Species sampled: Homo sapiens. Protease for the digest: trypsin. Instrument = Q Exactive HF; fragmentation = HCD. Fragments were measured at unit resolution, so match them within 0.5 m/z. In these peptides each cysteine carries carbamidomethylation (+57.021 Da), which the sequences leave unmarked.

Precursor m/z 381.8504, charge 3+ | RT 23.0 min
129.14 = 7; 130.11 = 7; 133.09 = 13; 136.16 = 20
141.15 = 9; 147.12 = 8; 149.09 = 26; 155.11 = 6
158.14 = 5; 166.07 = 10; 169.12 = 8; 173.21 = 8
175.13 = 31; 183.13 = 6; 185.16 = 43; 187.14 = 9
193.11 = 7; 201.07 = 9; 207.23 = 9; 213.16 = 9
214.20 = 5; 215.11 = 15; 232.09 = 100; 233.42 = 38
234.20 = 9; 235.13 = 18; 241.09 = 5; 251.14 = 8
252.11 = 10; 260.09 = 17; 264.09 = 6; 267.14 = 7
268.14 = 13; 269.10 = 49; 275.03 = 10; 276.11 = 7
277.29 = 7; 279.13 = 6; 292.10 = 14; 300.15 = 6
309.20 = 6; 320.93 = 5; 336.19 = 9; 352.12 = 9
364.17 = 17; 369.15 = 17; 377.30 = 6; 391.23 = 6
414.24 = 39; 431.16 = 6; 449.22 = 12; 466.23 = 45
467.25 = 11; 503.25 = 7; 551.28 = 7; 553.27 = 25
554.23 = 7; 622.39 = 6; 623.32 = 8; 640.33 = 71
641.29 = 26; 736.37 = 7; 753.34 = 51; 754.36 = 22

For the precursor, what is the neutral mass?
M = (m/z − 1.00728) × 3 = 1142.529 Da.

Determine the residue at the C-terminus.
Residue: arginine (R).

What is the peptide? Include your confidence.
MCVLSSPHGR (99%)

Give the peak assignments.
158.14 -> y(1)-NH3; 175.13 -> y(1); 185.16 -> y(5)+++ or y(3)++; 215.11 -> y(2)-NH3; 232.09 -> y(2); 252.11 -> y(7)+++; 264.09 -> a(2); 268.14 -> y(5)-H2O++; 277.29 -> y(5)++; 292.10 -> b(2); 352.12 -> y(3)-NH3; 369.15 -> y(3); 377.30 -> y(7)++; 391.23 -> b(3); 449.22 -> y(4)-NH3; 466.23 -> y(4); 467.25 -> y(4) M+1; 553.27 -> y(5); 554.23 -> y(5) M+1; 623.32 -> y(6)-NH3; 640.33 -> y(6); 641.29 -> y(6) M+1; 736.37 -> y(7)-NH3; 753.34 -> y(7); 754.36 -> y(7) M+1